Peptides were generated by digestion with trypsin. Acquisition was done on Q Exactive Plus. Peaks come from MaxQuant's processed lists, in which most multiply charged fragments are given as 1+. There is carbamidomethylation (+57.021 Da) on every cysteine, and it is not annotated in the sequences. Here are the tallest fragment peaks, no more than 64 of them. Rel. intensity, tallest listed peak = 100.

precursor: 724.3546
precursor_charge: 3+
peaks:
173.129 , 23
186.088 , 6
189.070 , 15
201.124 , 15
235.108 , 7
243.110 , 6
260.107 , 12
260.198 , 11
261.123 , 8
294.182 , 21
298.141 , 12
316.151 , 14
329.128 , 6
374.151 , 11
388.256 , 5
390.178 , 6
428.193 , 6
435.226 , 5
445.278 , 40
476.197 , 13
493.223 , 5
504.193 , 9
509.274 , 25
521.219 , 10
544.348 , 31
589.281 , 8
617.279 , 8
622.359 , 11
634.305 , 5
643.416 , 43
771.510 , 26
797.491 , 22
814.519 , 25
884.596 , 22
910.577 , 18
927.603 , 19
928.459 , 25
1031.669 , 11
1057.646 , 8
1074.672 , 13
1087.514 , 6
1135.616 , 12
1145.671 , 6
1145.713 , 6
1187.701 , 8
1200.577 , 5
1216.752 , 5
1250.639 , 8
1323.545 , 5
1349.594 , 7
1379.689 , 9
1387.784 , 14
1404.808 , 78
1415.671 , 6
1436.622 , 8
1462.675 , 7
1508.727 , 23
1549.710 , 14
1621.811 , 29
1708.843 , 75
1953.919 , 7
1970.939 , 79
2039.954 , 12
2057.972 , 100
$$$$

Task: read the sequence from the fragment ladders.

Precursor m/z 724.3546 at 3+ works out to 2170.042 Da neutral mass.

Reading from the C-terminal end, the y series starts at water plus a proton (19.018):
y2 294.182: +275.164 = maybe F + K; order not shown
y4 509.274: +215.092 = maybe N + T, or Q + S; order not shown
y5 622.359: +113.085 = L/I
y ion 1135.616: +513.257 = unidentified residues
y ion 1250.639: +115.023 = D
y ion 1379.689: +129.050 = E
y ion 1508.727: +129.038 = E
y ion 1621.811: +113.084 = L/I
y ion 1708.843: +87.032 = S
y ion 1970.939: +262.096 = maybe D + F, or M + M; order not shown
y ion 2057.972: +87.033 = S
Whole peptide (MH+) minus the last y ion: 113.08 = L/I

In the b series, reading runs from the N-terminus and begins at a proton (1.007):
b2 201.124: +200.117 = maybe L/I + S, or T + V; order not shown
b3 316.151: +115.027 = D
b ion 1436.622: +1120.471 = unidentified residues
b ion 1549.710: +113.088 = L/I

Across the two ladders, b 316.151 to the complement of y 1708.843: 147.06 = F
Across the two ladders, b 1436.622 to the complement of y 1135.616: 400.18 = unidentified residues

Combined: LSDFSLEED[gap 400.18]LL[gap 215.092][gap 275.164]. These steps give only the mass of each gap. L is written for L/I.

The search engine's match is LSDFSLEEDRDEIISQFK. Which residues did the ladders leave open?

RDE accounts for the 400.18 gap (calc. 400.171).
SQ accounts for the 215.092 gap (calc. 215.091).
FK accounts for the 275.164 gap (calc. 275.163).
Peptide mass: 2170.043 Da (calculated).

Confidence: very strong, 99%
Matched peaks: y17 (2057.972) | y16 (1970.939) | y14 (1708.843) | y13 (1621.811) | y15++ (928.459) | y4 (509.274) | y12 (1508.727) | a2 (173.129) | y2 (294.182) | b2 (201.124) | b3 (316.151) | b13 (1549.710) | b3-H2O (298.141) | y17-H2O (2039.954) | y9 (1135.616) | y5 (622.359) | y11 (1379.689) | b12 (1436.622) | y10 (1250.639) | y16-NH3 (1953.919) | int FS (235.108)